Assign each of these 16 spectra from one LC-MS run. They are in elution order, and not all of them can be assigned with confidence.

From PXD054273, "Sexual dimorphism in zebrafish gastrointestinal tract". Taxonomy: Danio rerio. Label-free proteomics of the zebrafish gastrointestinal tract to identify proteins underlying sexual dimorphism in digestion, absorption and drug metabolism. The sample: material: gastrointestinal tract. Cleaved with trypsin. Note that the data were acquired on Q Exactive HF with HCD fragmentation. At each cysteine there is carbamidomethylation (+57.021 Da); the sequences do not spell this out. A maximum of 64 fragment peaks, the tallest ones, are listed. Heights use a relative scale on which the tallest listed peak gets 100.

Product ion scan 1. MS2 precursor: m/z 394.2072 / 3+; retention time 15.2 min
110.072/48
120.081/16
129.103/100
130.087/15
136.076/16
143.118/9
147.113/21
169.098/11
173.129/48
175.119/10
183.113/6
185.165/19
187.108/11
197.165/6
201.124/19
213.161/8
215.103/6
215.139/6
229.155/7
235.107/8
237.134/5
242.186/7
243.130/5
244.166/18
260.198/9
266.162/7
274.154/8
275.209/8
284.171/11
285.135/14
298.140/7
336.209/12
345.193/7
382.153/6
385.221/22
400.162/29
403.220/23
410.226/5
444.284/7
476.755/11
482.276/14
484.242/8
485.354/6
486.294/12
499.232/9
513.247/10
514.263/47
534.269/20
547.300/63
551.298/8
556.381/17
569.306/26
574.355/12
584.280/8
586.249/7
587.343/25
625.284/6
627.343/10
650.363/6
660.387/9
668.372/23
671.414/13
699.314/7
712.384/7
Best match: LDFHVSPTHK - near certain, 99%
Mass error: -3.3 ppm; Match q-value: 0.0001; Protein: Antithrombin-III (serpinc1, Q8AYE3)
Ion assignments:
| m/z | ion |
|---|---|
| 110.072 | H immonium |
| 120.081 | F immonium |
| 129.103 | y1-H2O |
| 130.087 | y1-NH3 |
| 147.113 | y1 |
| 201.124 | a2 |
| 266.162 | y2-H2O |
| 284.171 | y2 |
| 385.221 | y3 |
| 400.162 | internal-DFH |
| 403.220 | y7++ |
| 476.755 | y8++ |
| 482.276 | y4 |
| 499.232 | internal-DFHV |
| 513.247 | b4 |
| 534.269 | y9++ |
| 551.298 | y5-H2O |
| 569.306 | y5 |
| 650.363 | y6-H2O |
| 668.372 | y6 |

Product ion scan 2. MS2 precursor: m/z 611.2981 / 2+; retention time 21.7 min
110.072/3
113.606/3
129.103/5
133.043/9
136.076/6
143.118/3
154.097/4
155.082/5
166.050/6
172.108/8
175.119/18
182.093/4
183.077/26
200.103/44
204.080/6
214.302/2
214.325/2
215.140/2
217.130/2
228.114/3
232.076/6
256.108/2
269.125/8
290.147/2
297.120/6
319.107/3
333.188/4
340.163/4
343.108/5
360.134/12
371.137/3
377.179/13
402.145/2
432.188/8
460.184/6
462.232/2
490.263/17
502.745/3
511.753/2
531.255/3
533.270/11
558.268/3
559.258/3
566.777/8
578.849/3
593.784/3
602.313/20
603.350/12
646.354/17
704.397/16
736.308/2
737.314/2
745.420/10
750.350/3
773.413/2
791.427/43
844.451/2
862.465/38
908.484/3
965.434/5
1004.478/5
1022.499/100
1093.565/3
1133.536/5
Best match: AQCASTILSDR - near certain, 99%
Mass error: -0.2 ppm; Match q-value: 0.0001; Protein: Zonadhesin, like precursor (zanl, A0AB13A7J3)
Ion assignments:
| m/z | ion |
|---|---|
| 133.043 | C(cam) immonium |
| 172.108 | a2 |
| 175.119 | y1 |
| 182.093 | b2-H2O |
| 183.077 | b2-NH3 |
| 200.103 | b2 |
| 204.080 | internal-CA-CO |
| 215.140 | internal-TI |
| 232.076 | internal-CA |
| 290.147 | y2 |
| 319.107 | internal-CAS |
| 343.108 | b3-NH3 |
| 360.134 | b3 |
| 377.179 | y3 |
| 490.263 | y4 |
| 502.745 | y9-H2O++ |
| 511.753 | y9++ |
| 566.777 | y10-H2O++ |
| 603.350 | y5 |
| 704.397 | y6 |
| 773.413 | y7-H2O |
| 791.427 | y7 |
| 844.451 | y8-H2O |
| 862.465 | y8 |
| 1004.478 | y9-H2O |
| 1022.499 | y9 |
| 1133.536 | y10-NH3 |
Apparently also in the isolation window: QAGGYVIAEGTR (2+), giving y3 333.188, y4 462.232, y5 533.270, y6 646.354, y7 745.420, y8 908.484, y11 1093.565

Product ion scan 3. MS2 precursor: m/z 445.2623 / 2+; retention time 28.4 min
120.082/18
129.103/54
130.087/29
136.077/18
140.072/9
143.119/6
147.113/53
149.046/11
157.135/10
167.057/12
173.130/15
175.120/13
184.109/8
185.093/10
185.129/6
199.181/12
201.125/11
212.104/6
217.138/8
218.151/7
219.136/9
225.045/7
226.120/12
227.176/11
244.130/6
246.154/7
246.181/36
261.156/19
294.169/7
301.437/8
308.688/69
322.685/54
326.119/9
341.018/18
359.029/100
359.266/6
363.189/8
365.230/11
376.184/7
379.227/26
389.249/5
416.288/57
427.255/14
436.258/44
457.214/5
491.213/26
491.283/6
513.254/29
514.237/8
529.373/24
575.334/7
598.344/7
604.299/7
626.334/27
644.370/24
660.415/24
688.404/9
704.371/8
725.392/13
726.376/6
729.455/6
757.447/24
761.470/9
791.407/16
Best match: QTMIGIVK - near certain, 99%
Mass error: -0.3 ppm; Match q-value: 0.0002; Protein: Collagen alpha-6(VI) chain isoform X1 (LOC100535278, A0AC58H351)
Ion assignments:
| m/z | ion |
|---|---|
| 129.103 | y1-H2O |
| 130.087 | y1-NH3 |
| 147.113 | y1 |
| 212.104 | b2-H2O |
| 246.181 | y2 |
| 359.266 | y3 |
| 416.288 | y4 |
| 436.258 | parent-H2O++ |
| 457.214 | b4-NH3 |
| 513.254 | b5-H2O |
| 514.237 | b5-NH3 |
| 529.373 | y5 |
| 626.334 | b6-H2O |
| 660.415 | y6 |

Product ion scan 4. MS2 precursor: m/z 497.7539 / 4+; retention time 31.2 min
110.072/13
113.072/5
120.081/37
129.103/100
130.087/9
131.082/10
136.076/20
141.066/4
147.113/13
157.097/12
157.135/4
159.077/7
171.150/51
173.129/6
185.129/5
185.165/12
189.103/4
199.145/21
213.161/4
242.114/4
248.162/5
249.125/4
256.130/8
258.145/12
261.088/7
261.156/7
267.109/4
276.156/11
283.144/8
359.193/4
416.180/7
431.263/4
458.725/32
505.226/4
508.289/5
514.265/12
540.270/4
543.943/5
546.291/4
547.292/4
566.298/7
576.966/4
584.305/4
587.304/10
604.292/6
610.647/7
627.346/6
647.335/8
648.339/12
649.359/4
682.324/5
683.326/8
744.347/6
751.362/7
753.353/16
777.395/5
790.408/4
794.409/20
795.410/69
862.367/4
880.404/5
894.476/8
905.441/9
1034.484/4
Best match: GTTVVRPM[Oxidation]LHEFVNDEK - near certain, 99%
Mass error: +1.6 ppm; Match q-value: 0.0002; Protein: Sucrase-isomaltase, intestinal (si, A0AC58HWA7)
Ion assignments:
| m/z | ion |
|---|---|
| 110.072 | H immonium |
| 120.081 | F immonium |
| 129.103 | y1-H2O |
| 130.087 | y1-NH3 |
| 131.082 | a2 |
| 141.066 | b2-H2O |
| 147.113 | y1 |
| 159.077 | b2 |
| 242.114 | b3-H2O |
| 258.145 | y2-H2O |
| 276.156 | y2 |
| 359.193 | b4 |
| 505.226 | y4 |
| 543.943 | y13+++ |
| 546.291 | b10-NH3++ |
| 576.966 | y14+++ |
| 604.292 | y5 |
| 610.647 | y15+++ |
| 751.362 | y6 |
| 790.408 | b14-H2O++ |
| 880.404 | y7 |

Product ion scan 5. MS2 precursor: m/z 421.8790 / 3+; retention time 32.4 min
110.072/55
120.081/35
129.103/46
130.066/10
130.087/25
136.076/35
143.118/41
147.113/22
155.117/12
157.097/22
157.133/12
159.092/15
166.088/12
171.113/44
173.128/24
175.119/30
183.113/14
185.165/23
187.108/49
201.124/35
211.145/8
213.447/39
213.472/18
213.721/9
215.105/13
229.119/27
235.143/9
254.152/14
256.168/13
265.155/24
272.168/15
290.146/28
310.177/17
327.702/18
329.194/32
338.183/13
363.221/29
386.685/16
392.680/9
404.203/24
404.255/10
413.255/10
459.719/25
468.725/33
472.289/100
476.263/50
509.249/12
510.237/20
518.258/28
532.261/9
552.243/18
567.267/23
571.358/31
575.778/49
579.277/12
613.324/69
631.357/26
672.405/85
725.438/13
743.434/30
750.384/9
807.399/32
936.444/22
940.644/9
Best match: IDVEGHHFGPR - near certain, 99%
Mass error: -0.4 ppm; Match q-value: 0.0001; Protein: Glycerophosphocholine cholinephosphodiesterase ENPP6 (enpp6, Q5BKW7)
Ion assignments:
| m/z | ion |
|---|---|
| 110.072 | H immonium |
| 120.081 | F immonium |
| 175.119 | y1 |
| 201.124 | a2 |
| 229.119 | b2 |
| 272.168 | y2 |
| 310.177 | b3-H2O |
| 329.194 | y3 |
| 404.203 | y7++ |
| 459.719 | y8-H2O++ |
| 468.725 | y8++ |
| 476.263 | y4 |
| 509.249 | y9-H2O++ |
| 518.258 | y9++ |
| 567.267 | y10-NH3++ |
| 575.778 | y10++ |
| 613.324 | y5 |
| 750.384 | y6 |
| 807.399 | y7 |
| 936.444 | y8 |

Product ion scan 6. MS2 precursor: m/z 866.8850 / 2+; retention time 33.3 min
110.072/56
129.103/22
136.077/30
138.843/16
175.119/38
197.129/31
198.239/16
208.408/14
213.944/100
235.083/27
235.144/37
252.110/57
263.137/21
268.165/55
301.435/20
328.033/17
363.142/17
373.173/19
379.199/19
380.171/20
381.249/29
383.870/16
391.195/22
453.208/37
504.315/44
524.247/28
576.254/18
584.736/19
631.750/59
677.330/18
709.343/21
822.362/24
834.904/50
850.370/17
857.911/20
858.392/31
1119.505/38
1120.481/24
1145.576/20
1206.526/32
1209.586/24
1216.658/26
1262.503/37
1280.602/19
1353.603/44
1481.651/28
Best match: NHQFSPEEMETVER - very likely, 90%
Mass error: +1.8 ppm; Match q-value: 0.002; Protein: Tumor necrosis factor alpha-induced protein 8-like protein 3 (tnfaip8l3, Q7T3D0)
Ion assignments:
| m/z | ion |
|---|---|
| 110.072 | H immonium |
| 175.119 | y1 |
| 235.083 | b2-NH3 |
| 252.110 | b2 |
| 363.142 | b3-NH3 |
| 380.171 | b3 |
| 822.362 | b7-H2O |
| 1119.505 | y9 |
| 1206.526 | y10 |
| 1353.603 | y11 |
| 1481.651 | y12 |

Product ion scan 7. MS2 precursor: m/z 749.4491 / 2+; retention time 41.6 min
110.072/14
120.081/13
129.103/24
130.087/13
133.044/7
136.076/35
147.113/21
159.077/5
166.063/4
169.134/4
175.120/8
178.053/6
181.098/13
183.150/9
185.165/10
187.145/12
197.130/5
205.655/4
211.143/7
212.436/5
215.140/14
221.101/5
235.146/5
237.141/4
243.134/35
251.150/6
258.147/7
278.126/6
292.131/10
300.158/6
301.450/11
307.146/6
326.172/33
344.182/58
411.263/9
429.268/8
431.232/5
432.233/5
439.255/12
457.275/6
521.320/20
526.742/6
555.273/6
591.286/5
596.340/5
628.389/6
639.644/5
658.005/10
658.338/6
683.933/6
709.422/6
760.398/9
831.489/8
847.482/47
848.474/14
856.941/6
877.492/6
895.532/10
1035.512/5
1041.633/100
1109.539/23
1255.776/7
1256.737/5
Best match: IETIPIKEQLSVK - very likely, 90%
Mass error: +1.5 ppm; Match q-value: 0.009
Ion assignments:
| m/z | ion |
|---|---|
| 129.103 | y1-H2O |
| 130.087 | y1-NH3 |
| 147.113 | y1 |
| 183.150 | internal-IP-CO |
| 211.143 | internal-IP |
| 215.140 | a2 |
| 243.134 | b2 |
| 258.147 | internal-KE |
| 326.172 | b3-H2O |
| 344.182 | b3 |
| 429.268 | y4-NH3 |
| 439.255 | b4-H2O |
| 521.320 | y9++ |
| 596.340 | internal-PIKEQ |
| 628.389 | y11++ |
| 709.422 | internal-PIKEQL |
| 831.489 | y7 |
| 1041.633 | y9 |

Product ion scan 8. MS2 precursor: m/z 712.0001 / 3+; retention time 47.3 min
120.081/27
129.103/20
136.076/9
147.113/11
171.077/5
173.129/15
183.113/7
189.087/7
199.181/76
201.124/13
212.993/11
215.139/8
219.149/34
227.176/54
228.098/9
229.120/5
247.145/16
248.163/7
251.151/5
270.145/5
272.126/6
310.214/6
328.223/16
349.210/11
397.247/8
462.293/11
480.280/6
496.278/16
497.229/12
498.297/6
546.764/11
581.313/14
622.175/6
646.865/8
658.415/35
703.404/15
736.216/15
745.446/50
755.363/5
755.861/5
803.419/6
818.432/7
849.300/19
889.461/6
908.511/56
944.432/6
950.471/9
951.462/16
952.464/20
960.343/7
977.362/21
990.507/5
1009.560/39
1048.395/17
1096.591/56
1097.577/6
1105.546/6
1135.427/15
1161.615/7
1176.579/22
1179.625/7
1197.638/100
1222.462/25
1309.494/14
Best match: VFNNYQEAYAMCSGVRPK - toss-up, 60% / something unlisted - toss-up, 40%
Ion assignments:
| m/z | ion |
|---|---|
| 120.081 | F immonium |
| 129.103 | y1-H2O |
| 136.076 | Y immonium |
| 147.113 | y1 |
| 219.149 | a2 |
| 247.145 | b2 |
| 803.419 | y7 |
| 944.432 | y16++ |
Apparently also in the isolation window: LLTSTYSPVLTTK (2+), giving b2 227.176, b3 328.223, y3 349.210, y4 462.293, y6 658.415, y7 745.446, y8 908.511, y9 1009.560, y10 1096.591, y11 1197.638

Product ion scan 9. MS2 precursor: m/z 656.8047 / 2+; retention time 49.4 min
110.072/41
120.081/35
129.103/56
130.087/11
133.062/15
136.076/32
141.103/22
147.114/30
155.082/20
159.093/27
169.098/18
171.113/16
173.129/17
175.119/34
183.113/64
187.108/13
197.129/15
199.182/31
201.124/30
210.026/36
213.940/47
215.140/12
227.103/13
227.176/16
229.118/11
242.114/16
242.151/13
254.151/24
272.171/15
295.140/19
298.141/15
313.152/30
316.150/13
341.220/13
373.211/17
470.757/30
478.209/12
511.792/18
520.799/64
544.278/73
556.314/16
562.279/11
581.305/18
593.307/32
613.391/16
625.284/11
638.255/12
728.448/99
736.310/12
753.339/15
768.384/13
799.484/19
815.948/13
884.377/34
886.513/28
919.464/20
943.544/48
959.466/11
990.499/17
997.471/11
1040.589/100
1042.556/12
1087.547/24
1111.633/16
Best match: ESVLMQFCGNK - very likely, 90%
Mass error: -0.2 ppm; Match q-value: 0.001
Ion assignments:
| m/z | ion |
|---|---|
| 120.081 | F immonium |
| 129.103 | y1-H2O |
| 130.087 | y1-NH3 |
| 147.114 | y1 |
| 298.141 | b3-H2O |
| 316.150 | b3 |
| 478.209 | y4 |
| 625.284 | y5 |
| 736.310 | y6-NH3 |
| 753.339 | y6 |
| 884.377 | y7 |
| 997.471 | y8 |
Apparently also in the isolation window: VTAPGSAPVLFPR (2+), giving y1 175.119, b2 201.124, y2 272.171, y6 728.448, y7 799.484, y8 886.513, y9 943.544, b11 1040.589, y11 1111.633

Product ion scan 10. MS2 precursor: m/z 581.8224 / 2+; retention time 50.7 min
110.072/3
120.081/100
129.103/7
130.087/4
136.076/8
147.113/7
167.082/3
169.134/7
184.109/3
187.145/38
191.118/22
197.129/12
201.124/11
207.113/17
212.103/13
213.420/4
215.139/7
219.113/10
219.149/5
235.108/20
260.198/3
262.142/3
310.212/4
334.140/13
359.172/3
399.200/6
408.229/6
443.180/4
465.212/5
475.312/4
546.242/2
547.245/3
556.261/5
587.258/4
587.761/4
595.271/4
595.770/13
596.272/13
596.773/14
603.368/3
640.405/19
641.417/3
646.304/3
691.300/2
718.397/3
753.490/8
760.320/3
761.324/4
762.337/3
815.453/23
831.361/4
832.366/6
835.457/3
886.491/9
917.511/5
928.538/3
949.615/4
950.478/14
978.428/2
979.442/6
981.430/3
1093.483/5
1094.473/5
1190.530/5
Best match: AYIPDTEILK - near certain, 99%
Mass error: +1.8 ppm; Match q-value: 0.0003; Protein: Glycerophosphodiester phosphodiesterase domain containing 3 (gdpd3a, Q6P2T3)
Ion assignments:
| m/z | ion |
|---|---|
| 129.103 | y1-H2O |
| 130.087 | y1-NH3 |
| 136.076 | Y immonium |
| 147.113 | y1 |
| 207.113 | a2 |
| 235.108 | b2 |
| 260.198 | y2 |
| 408.229 | y7++ |
| 603.368 | y5 |
| 718.397 | y6 |
| 815.453 | y7 |
| 928.538 | y8 |

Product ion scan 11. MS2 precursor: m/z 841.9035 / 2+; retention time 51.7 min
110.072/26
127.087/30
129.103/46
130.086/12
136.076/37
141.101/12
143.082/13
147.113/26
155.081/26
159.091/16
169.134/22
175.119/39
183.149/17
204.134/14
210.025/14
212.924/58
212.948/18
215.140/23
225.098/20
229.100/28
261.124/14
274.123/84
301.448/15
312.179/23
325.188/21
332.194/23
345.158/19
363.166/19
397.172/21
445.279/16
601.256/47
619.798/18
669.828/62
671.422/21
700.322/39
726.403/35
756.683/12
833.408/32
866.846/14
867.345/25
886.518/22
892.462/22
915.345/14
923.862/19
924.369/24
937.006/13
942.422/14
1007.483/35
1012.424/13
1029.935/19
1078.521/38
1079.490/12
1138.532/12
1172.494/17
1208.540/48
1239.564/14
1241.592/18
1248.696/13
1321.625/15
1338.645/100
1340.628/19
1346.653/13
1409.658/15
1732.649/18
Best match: AAMAPYADSLDSETLK - near certain, 99%
Mass error: +3.3 ppm; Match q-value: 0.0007
Ion assignments:
| m/z | ion |
|---|---|
| 129.103 | y1-H2O |
| 130.086 | y1-NH3 |
| 136.076 | Y immonium |
| 143.082 | b2 |
| 147.113 | y1 |
| 274.123 | b3 |
| 345.158 | b4 |
| 669.828 | y12++ |
| 892.462 | y8 |
| 1007.483 | y9 |
| 1078.521 | y10 |
| 1241.592 | y11 |
| 1321.625 | y12-NH3 |
| 1338.645 | y12 |
| 1409.658 | y13 |

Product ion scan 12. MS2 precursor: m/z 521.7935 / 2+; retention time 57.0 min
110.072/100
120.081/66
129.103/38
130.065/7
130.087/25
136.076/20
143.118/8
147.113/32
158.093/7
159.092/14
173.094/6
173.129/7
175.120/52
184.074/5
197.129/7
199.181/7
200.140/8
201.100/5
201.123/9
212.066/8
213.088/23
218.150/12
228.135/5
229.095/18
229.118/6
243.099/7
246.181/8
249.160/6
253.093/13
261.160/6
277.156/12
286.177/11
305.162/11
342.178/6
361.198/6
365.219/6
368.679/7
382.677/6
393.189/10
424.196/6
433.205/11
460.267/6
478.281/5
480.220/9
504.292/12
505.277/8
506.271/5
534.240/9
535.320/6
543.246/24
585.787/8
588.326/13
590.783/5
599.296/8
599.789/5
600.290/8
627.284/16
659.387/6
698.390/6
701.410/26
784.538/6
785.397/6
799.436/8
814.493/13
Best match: NNILQVWR - near certain, 99%
Mass error: +0.5 ppm; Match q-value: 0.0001; Protein: Glycine--tRNA ligase (gars1, A0AB13A8A7)
Ion assignments:
| m/z | ion |
|---|---|
| 158.093 | y1-NH3 |
| 159.092 | W immonium |
| 175.120 | y1 |
| 201.100 | a2 |
| 212.066 | b2-NH3 |
| 229.095 | b2 |
| 342.178 | b3 |
| 361.198 | y2 |
| 460.267 | y3 |
| 588.326 | y4 |
| 701.410 | y5 |
| 814.493 | y6 |
Apparently also in the isolation window: HDLNFHTYGLFAK (3+), giving y1 147.113, y2 218.150, b2 253.093, y3 365.219, b4 480.220, y5 535.320, y6 698.390, y7 799.436

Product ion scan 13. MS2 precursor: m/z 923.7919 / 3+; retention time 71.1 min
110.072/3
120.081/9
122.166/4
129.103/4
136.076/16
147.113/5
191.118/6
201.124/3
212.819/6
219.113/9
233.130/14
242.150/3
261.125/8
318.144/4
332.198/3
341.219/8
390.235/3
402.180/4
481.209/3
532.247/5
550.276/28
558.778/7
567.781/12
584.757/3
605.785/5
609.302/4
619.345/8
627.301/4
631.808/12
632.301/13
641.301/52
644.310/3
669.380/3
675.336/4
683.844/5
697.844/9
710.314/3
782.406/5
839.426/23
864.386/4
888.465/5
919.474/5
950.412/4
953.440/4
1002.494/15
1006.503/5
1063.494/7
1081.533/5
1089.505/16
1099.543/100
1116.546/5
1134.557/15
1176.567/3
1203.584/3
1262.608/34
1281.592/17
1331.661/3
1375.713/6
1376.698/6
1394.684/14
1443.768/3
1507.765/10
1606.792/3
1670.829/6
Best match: AFLSIHSYSQM[Oxidation]LLYPYGYTQTAAK - near certain, 99%
Mass error: +0.7 ppm; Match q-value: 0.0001; Protein: Carboxypeptidase A1 (cpa1, Q4VBJ2)
Ion assignments:
| m/z | ion |
|---|---|
| 110.072 | H immonium |
| 120.081 | F immonium |
| 129.103 | y1-H2O |
| 136.076 | Y immonium |
| 147.113 | y1 |
| 191.118 | a2 |
| 201.124 | y2-NH3 |
| 219.113 | b2 |
| 261.125 | internal-M[Oxidation]L |
| 318.144 | internal-PYG |
| 332.198 | b3 |
| 390.235 | y4 |
| 481.209 | internal-YPYG |
| 550.276 | y10++ |
| 558.778 | b10-H2O++ |
| 567.781 | b10++ |
| 619.345 | y6 |
| 631.808 | y11++ |
| 632.301 | b11-H2O++ |
| 641.301 | b11++ |
| 669.380 | b6 |
| 697.844 | b12++ |
| 710.314 | internal-PYGYTQ |
| 782.406 | y7 |
| 839.426 | y8 |
| 919.474 | b8 |
| 1002.494 | y9 |
| 1006.503 | b9 |
| 1081.533 | y10-H2O |
| 1099.543 | y10 |
| 1116.546 | b10-H2O |
| 1134.557 | b10 |
| 1262.608 | y11 |
| 1281.592 | b11 |
| 1394.684 | b12 |
| 1443.768 | b13-CH4SO |
| 1507.765 | b13 |
| 1670.829 | b14 |

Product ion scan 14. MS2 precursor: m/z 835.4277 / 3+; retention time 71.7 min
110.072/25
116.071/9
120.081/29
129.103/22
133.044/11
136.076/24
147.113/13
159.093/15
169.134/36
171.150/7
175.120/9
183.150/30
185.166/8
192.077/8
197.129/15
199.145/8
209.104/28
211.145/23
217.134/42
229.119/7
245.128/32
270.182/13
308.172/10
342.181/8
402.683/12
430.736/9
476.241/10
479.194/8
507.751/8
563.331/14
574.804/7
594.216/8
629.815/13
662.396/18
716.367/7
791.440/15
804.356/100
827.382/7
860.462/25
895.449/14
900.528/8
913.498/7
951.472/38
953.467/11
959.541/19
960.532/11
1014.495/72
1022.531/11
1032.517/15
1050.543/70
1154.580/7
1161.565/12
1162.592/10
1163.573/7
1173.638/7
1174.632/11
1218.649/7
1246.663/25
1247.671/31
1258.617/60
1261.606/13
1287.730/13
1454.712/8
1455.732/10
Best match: AVVHGVVECVPVPFPIPIDDGCK - near certain, 99%
Mass error: +0.4 ppm; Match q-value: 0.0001; Protein: NPC intracellular cholesterol transporter 2 (npc2.2, B3DFW4)
Ion assignments:
| m/z | ion |
|---|---|
| 110.072 | H immonium |
| 120.081 | F immonium |
| 129.103 | y1-H2O |
| 133.044 | C(cam) immonium |
| 147.113 | y1 |
| 169.134 | internal-VP-CO |
| 171.150 | internal-VV-CO |
| 183.150 | internal-PI-CO |
| 197.129 | internal-VP |
| 199.145 | internal-VV |
| 211.145 | internal-PI |
| 217.134 | internal-PF-CO |
| 229.119 | internal-VE |
| 245.128 | internal-PF |
| 270.182 | b3 |
| 342.181 | internal-PFP |
| 402.683 | y7++ |
| 476.241 | b9++ |
| 479.194 | y4 |
| 507.751 | y9++ |
| 563.331 | b6 |
| 594.216 | y5 |
| 629.815 | y11++ |
| 662.396 | b7 |
| 791.440 | b8 |
| 804.356 | y7 |
| 951.472 | b9 |
| 1014.495 | y9 |
| 1050.543 | b10 |
| 1161.565 | y10 |
| 1246.663 | b12 |
| 1247.671 | b12 isotope |
| 1258.617 | y11 |

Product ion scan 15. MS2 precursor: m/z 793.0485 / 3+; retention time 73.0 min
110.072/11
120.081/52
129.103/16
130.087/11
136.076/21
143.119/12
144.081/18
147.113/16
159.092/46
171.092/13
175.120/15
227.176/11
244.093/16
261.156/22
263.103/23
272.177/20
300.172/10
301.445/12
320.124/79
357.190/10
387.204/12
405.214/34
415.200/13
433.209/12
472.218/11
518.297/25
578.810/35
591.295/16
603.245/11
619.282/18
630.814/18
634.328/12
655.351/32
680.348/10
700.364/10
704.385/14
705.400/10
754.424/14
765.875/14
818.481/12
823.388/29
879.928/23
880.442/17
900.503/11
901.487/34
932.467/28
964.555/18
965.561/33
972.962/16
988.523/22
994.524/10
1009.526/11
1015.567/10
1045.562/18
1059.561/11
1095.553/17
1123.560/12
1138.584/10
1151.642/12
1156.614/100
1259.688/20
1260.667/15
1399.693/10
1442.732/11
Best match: FDGLWIDMNEPASFVHGTVGGK - near certain, 99%
Mass error: +1.2 ppm; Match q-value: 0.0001; Protein: Sucrase-isomaltase, intestinal (si, A0AC58HWA7)
Ion assignments:
| m/z | ion |
|---|---|
| 110.072 | H immonium |
| 120.081 | F immonium |
| 129.103 | y1-H2O |
| 130.087 | y1-NH3 |
| 147.113 | y1 |
| 159.092 | W immonium |
| 244.093 | internal-NE |
| 261.156 | y3 |
| 263.103 | b2 |
| 272.177 | internal-LW-CO |
| 300.172 | internal-LW |
| 320.124 | b3 |
| 357.190 | internal-GLW |
| 405.214 | a4 |
| 415.200 | b4-H2O |
| 433.209 | b4 |
| 472.218 | internal-DGLW |
| 518.297 | y6 |
| 578.810 | y12++ |
| 591.295 | a5 |
| 619.282 | b5 |
| 634.328 | y13-H2O++ |
| 655.351 | y7 |
| 754.424 | y8 |
| 765.875 | y15++ |
| 823.388 | y16++ |
| 879.928 | y17++ |
| 901.487 | y9 |
| 972.962 | y18++ |
| 988.523 | y10 |
| 1059.561 | y11 |
| 1156.614 | y12 |
| 1399.693 | y14 |

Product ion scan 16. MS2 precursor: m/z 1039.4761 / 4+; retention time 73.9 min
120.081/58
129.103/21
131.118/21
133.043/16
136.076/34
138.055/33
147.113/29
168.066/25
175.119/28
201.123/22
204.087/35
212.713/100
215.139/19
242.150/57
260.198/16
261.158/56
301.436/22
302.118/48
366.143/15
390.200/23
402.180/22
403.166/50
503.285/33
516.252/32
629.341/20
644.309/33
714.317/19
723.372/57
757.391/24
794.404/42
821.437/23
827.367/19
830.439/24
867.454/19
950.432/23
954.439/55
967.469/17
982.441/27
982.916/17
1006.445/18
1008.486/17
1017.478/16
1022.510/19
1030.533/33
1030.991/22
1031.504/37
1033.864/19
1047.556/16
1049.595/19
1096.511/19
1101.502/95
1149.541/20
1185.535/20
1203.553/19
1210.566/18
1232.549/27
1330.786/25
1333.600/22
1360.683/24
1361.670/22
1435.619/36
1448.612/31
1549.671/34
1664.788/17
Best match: LQCLEIPILSDRDCNNSYPGM[Oxidation]ITDTMFCAGYLEGGK - very likely, 90%
Mass error: +4.6 ppm; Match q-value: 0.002; Protein: trypsin (prss59.1, F1R894)
Ion assignments:
| m/z | ion |
|---|---|
| 120.081 | F immonium |
| 129.103 | y1-H2O |
| 133.043 | C(cam) immonium |
| 136.076 | Y immonium |
| 147.113 | y1 |
| 201.123 | internal-LS |
| 215.139 | internal-IT |
| 242.150 | b2 |
| 261.158 | y3 |
| 302.118 | internal-PGM[Oxidation] |
| 390.200 | y4 |
| 402.180 | b3 |
| 403.166 | internal-CLE |
| 503.285 | y5 |
| 516.252 | internal-CLEI |
| 644.309 | b5 |
| 723.372 | y7 |
| 757.391 | b6 |
| 794.404 | y8 |
| 950.432 | y18-CH4SO++ |
| 954.439 | y9 |
| 982.441 | y18++ |
| 1096.511 | b18++ |
| 1101.502 | y10 |
| 1232.549 | y11 |
| 1333.600 | y12 |
| 1448.612 | y13 |
| 1549.671 | y14 |